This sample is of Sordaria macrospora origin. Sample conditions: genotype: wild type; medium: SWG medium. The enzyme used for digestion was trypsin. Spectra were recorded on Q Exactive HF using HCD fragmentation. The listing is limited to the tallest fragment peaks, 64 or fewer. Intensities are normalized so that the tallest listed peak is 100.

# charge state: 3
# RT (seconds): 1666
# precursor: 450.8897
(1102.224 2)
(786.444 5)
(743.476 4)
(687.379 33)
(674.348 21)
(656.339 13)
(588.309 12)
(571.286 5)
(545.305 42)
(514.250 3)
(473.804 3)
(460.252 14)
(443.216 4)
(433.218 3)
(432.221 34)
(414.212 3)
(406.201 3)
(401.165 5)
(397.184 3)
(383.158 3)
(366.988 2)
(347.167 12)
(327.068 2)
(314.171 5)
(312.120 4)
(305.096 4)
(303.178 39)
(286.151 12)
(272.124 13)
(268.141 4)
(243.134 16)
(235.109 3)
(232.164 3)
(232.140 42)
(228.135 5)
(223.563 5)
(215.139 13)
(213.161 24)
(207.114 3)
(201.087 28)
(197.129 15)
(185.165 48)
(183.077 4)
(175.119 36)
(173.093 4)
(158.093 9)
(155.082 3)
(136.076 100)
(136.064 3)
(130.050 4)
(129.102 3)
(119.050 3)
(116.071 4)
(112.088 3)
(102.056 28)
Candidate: LEAEAYELEQR (confidence 99%)
Modifications: none
Theoretical neutral mass: 1349.6463 Da
Mass error: +0.7 ppm
Source protein: ATP synthase subunit 4 (SMACR_00437, A0A8S8ZMA4)
Taxon: Sordaria macrospora
Order not shown by the fragments: L1-E2
Fragment annotation: imm(E) = 102.056 | imm(R-NH3) = 112.088 | imm(Y) = 136.076 | y1-NH3 = 158.093 | int(EA-CO) = 173.093 | y1 = 175.119 | int(EA-H2O) = 183.077 | int(EA) = 201.087 | int(AY-CO) = 207.114 | a2 = 215.139 | int(AY) = 235.109 | b2 = 243.134 | int(AEA) = 272.124 | y2-NH3 = 286.151 | y2 = 303.178 | b3 = 314.171 | int(EAEA) = 401.165 | y3-H2O = 414.212 | y3 = 432.221 | b4 = 443.216 | b5 = 514.250 | y4 = 545.305 | y5-H2O = 656.339 | y5 = 674.348